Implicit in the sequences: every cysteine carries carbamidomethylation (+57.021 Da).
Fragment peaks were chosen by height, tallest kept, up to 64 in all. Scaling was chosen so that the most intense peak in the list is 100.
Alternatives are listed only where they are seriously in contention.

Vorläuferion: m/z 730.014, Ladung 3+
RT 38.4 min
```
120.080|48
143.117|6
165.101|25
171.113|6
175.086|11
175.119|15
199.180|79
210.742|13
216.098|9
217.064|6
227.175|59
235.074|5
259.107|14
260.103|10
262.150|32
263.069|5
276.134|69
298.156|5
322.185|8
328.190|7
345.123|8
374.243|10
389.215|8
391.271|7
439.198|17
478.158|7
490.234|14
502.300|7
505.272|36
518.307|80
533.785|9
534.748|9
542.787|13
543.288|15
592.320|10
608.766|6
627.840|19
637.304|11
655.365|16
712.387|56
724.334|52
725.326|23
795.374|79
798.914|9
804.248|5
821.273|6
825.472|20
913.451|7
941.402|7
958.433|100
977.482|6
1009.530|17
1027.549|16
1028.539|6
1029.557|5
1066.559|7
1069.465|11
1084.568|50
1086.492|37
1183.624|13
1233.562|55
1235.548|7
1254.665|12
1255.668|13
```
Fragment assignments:
imm. F: 120.080
y1: 175.119
b3: 216.098
y2: 322.185
y5++: 328.190
b4-H2O: 345.123
b5: 478.158
y4: 518.307
y9++: 542.787
y9++ M+1: 543.288
y10++: 592.320
y11++: 627.840
y5: 655.365
y6: 712.387
parent-NH3+++: 724.334
y15++: 798.914
b9-NH3: 804.248
b9: 821.273
y7: 825.472
y17++: 913.451
y8: 1027.549
y9: 1084.568
y10: 1183.624
y11: 1254.665
y11 M+1: 1255.668
Peptide call: AGSM(ox)DNGDGIAVGW(ox)LGHPVFR (strong, 90%)
Calculated mass: 2187.0167 Da; Share of listed intensity explained: 38%; Protein match: Photosystem II CP47 reaction center protein (psbB, P56777); Residues whose order the peaks leave open: A1-S3, G7-G9, P18-V19

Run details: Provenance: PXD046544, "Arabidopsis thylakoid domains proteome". Organism(s): Arabidopsis thaliana. Recorded for this sample: strain: Col-0; genotype: wild type; material: thylakoid grana fraction. Proteins were subjected to digestion with trypsin. Spectra were acquired by HCD fragmentation; the instrument was Q Exactive.